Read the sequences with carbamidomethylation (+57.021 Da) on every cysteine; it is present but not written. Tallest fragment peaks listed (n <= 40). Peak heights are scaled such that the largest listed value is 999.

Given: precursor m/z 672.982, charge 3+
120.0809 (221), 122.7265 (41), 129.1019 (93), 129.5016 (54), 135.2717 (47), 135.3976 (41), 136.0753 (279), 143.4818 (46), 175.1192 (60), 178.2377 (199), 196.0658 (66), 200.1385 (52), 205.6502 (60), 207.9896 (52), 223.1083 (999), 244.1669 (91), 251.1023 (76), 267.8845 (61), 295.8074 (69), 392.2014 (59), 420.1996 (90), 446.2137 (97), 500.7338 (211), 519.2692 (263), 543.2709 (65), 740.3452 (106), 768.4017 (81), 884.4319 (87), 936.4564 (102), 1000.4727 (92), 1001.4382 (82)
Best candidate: SYPGQHVFTPYYWM(ox)PK - 0.90
Modifications: oxidation on M14 | Formula: C98H129N21O24S | Backbone bonds with an ion: 4 of 15 | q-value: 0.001 | Protein match: Asparagine synthetase [glutamine-hydrolyzing] (LOC113495260, A0A7E5VN03) | Position in protein: 518-533 | Protein's organism: Trichoplusia ni | Measured neutral mass: 2015.924 Da | Order not fixed by the main ion series: S1-Y2, P3-T9, P10-Y11, Y12-M14, P15-K16
Matched peaks:
* 120.0809 = Imm-F
* 129.1019 = y1-H2O
* 136.0753 = Imm-Y
* 223.1083 = a2
* 244.1669 = y2
* 251.1023 = b2
* 420.1996 = int PGQH
* 500.7338 = y7(2+)
* 519.2692 = int PGQHV
* 740.3452 = y5
* 1000.4727 = y7

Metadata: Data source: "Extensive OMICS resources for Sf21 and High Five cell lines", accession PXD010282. The study covers Spodoptera frugiperda and Trichoplusia ni. Experimental condition: strain: High Five; material: cells; extract: tryptic peptides, high pH reversed-phase prefractionated; method: MaxQuant Andromeda peak list, HCD FTMS. Enzyme used for proteolysis: trypsin. Fragments with a clear isotope pattern were recalculated as singly charged ions.